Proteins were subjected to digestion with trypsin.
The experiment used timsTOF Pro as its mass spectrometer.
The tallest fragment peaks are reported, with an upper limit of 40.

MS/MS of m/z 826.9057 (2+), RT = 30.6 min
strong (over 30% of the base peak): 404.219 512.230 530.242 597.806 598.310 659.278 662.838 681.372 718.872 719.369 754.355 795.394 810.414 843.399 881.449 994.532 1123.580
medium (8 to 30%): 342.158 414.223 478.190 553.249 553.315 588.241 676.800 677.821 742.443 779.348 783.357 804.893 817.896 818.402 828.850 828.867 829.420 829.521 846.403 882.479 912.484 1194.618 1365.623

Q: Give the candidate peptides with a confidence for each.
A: SELEAELAEQQHLR (0.99)

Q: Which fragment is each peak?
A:
810.414 y6
659.278 b6
681.372 y5
530.242 b5
881.449 y7
719.369 y12 2+ M+1
718.872 y12 2+
843.399 b8
598.310 y10 2+ M+1
1123.580 y9
597.806 y10 2+
994.532 y8
512.230 b5-H2O
754.355 b7-H2O
818.402 p-NH3 2+
817.896 p-H2O 2+
1194.618 y10
1365.623 b12
553.315 y4

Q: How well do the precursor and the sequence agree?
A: Against the calculated m/z of 826.9156, the error is -11.9 ppm.

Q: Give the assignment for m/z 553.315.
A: You are looking at y4 at m/z 553.315, which corresponds to the last 4 residues (QHLR), charge 1+.

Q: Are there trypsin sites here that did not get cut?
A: Missed cleavages: none.

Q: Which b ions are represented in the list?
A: b5, b6, b8 and b12.